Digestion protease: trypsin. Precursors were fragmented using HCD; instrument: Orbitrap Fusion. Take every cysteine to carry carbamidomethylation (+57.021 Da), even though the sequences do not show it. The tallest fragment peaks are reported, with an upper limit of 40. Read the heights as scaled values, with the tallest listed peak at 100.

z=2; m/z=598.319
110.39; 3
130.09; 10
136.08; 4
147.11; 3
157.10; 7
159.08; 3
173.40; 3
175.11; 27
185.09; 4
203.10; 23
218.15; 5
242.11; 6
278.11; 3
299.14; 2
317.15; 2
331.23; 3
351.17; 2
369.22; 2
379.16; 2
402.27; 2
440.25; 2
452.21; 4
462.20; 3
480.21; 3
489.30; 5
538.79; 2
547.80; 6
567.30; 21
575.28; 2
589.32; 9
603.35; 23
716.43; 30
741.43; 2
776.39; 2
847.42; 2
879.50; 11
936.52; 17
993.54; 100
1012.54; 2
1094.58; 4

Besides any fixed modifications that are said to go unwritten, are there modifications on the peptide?
The answer is no.

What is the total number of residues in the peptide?
The peptide is 12 residues long.

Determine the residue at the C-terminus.
K = lysine.

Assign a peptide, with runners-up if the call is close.
TTGGYINSALAK - 99%

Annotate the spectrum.
130.09 y1-NH3 | 136.08 Y immonium | 147.11 y1 | 159.08 internal TG | 175.11 a2 | 185.09 b2-H2O | 203.10 b2 | 218.15 y2 | 242.11 b3-H2O | 278.11 internal GGY | 299.14 b4-H2O | 317.15 b4 | 331.23 y3 | 379.16 internal TGGY | 402.27 y4 | 440.25 y8^2 | 452.21 a5 | 462.20 b5-H2O | 480.21 b5 | 489.30 y5 | 538.79 y11-H2O^2 | 547.80 y11^2 | 575.28 b6-H2O | 589.32 parent-H2O^2 | 603.35 y6 | 716.43 y7 | 879.50 y8 | 936.52 y9 | 993.54 y10 | 1094.58 y11